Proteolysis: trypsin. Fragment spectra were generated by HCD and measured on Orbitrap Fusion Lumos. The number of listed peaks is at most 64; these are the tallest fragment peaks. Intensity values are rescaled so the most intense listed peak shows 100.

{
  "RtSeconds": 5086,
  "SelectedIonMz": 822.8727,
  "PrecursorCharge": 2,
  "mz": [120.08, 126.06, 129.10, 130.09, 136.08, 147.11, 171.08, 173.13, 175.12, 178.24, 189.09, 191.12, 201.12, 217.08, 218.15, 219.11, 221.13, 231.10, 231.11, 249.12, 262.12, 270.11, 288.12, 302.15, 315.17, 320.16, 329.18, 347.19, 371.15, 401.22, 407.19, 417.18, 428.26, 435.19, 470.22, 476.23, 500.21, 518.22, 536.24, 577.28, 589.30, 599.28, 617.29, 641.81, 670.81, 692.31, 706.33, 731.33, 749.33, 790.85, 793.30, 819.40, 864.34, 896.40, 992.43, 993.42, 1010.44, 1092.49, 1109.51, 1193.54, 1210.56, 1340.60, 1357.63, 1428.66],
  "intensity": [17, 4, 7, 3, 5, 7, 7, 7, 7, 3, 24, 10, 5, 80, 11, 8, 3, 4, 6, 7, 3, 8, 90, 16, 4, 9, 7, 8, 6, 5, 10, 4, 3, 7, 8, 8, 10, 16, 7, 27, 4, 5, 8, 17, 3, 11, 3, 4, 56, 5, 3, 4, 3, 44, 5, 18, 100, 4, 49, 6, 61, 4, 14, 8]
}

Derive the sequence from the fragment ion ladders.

Given a precursor m/z of 822.8727 and a charge of 2+, the neutral mass equals 1643.731 Da.

From a start of water plus a proton (19.018), the y ions read from the C-terminal end:
y1 147.11: +128.09 = K
y2 218.15: +71.04 = A
y3 347.19: +129.04 = E
y4 476.23: +129.04 = E
y5 577.28: +101.05 = T
y6 692.31: +115.03 = D
y 1010.44: +318.13 = a gap of unknown composition
y 1109.51: +99.07 = V
y 1210.56: +101.05 = T
y 1357.63: +147.07 = F
y 1428.66: +71.03 = A
The whole peptide (MH+) lies 216.08 above the last y ion, matching tentatively D + T, or E + S, order unknown

b series read N-terminus first; origin at a proton (1.007):
b2 217.08: +216.07 = tentatively D + T, or E + S, order unknown
b3 288.12: +71.04 = A
b4 435.19: +147.07 = F
b5 536.24: +101.05 = T

From these steps alone: [gap 216.07]AFTV[gap 318.13]DTEEAK.

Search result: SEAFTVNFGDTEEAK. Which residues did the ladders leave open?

216.07 Da is SE, whose residues add up to 216.075.
318.13 Da is NFG, whose residues add up to 318.133.
The peptide's calculated mass is 1643.731 Da.

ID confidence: almost certain
Peak annotations: 147.11: y1; 218.15: y2; 347.19: y3; 476.23: y4; 577.28: y5; 692.31: y6; 1010.44: y9; 1109.51: y10; 1210.56: y11; 1357.63: y12; 1428.66: y13; 217.08: b2; 288.12: b3; 435.19: b4; 536.24: b5; 129.10: y1-H2O; 130.09: y1-NH3; 201.12: y2-NH3; 329.18: y3-H2O; 992.43: y9-H2O; 993.42: y9-NH3; 1092.49: y10-NH3; 1193.54: y11-NH3; 1340.60: y12-NH3; 670.81: y12-NH3++; 706.33: y13-NH3++; 270.11: b3-H2O; 417.18: b4-H2O; 518.22: b5-H2O; 617.29: b6-H2O; 731.33: b7-H2O; 189.09: a2; 407.19: a4; 191.12: internal AF-CO; 219.11: internal AF; 221.13: internal FT-CO; 231.10: internal TE; 231.11: internal FT-H2O; 249.12: internal FT; 262.12: internal NF; 302.15: internal AFT-H2O; 315.17: internal TVN; 320.16: internal AFT; 120.08: imm. F